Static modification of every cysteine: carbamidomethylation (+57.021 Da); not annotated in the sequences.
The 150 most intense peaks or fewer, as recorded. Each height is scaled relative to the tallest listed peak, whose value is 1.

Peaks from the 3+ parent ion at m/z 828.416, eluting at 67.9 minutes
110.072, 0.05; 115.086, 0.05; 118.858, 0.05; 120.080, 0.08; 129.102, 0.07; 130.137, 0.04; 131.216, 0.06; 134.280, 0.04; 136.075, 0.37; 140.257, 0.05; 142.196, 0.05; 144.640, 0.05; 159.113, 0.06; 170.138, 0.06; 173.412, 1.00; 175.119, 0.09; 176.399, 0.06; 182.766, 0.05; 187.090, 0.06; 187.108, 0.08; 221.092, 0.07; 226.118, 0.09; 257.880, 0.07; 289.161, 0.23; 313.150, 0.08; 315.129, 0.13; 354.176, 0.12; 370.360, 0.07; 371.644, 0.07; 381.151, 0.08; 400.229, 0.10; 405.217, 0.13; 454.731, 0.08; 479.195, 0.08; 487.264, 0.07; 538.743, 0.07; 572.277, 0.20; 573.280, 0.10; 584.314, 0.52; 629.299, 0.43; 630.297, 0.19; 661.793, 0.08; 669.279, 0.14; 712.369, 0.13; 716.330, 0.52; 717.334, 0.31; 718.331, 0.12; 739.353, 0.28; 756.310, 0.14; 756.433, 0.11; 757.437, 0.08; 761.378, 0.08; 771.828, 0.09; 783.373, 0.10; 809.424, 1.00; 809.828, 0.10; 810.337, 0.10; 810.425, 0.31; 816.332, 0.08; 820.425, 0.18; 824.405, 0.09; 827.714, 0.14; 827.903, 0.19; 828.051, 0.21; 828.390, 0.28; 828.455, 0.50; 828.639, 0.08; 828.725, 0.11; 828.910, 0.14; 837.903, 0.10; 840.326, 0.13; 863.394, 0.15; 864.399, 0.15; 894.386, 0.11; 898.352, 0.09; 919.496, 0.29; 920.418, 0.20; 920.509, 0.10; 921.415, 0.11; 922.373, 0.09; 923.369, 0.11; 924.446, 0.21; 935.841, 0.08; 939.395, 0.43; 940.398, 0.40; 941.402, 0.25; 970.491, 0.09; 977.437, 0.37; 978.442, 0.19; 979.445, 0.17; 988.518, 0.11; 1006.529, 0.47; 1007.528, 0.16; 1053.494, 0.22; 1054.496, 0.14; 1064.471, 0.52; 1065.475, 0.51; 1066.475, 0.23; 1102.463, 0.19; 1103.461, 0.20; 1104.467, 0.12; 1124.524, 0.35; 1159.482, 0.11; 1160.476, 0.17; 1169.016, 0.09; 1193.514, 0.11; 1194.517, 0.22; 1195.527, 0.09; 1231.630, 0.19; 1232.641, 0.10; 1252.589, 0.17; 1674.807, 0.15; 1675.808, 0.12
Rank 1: SVPHTNGLLSPQQAEDPGAPSPQR [very high, 99%]
Mods: none; Formula: C105H167N33O37; Calculated monoisotopic mass: 2482.2201 Da; Matched intensity: 31%; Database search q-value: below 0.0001; Protein: T-box brain protein 1 (TBR1, Q16650); Location: 460-483
Explained peaks: 110.072 -> H immonium | 159.113 -> a2 | 175.119 -> y1 | 187.108 -> b2 | 226.118 -> internal PGA | 313.150 -> internal SPQ | 354.176 -> internal PQQ | 400.229 -> y3 | 405.217 -> y8 2+ | 487.264 -> y4 | 584.314 -> y5 | 669.279 -> internal PQQAED | 712.369 -> y7 | 739.353 -> y14 2+ | 809.424 -> y8 | 810.425 -> y8 M+1 | 837.903 -> b16 2+ | 919.496 -> b9 | 924.446 -> y9 | 988.518 -> b10-H2O | 1006.529 -> b10 | 1007.528 -> b10 M+1 | 1053.494 -> y10 | 1054.496 -> y10 M+1 | 1124.524 -> y11 | 1231.630 -> b12 | 1232.641 -> b12 M+1 | 1252.589 -> y12 | 1674.807 -> b16 | 1675.808 -> b16 M+1
Further peaks fit a co-eluting peptide: QDHPSSMGVYGQESGGFSGPGENR, charge 3, m/z 827.36; its peaks: 289.161 -> y2 | 381.151 -> b3 | 572.277 -> y5 | 629.299 -> y6 | 716.330 -> y7 | 840.326 -> b8 | 863.394 -> y8 | 920.418 -> y9 | 939.395 -> b9 | 977.437 -> y10 | 1064.471 -> y11 | 1102.463 -> b10 | 1159.482 -> b11 | 1193.514 -> y12

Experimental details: In terms of species, the sample is from Homo sapiens. The digesting enzyme was trypsin. The measurements used Orbitrap Fusion as the mass spectrometer and HCD for fragmentation.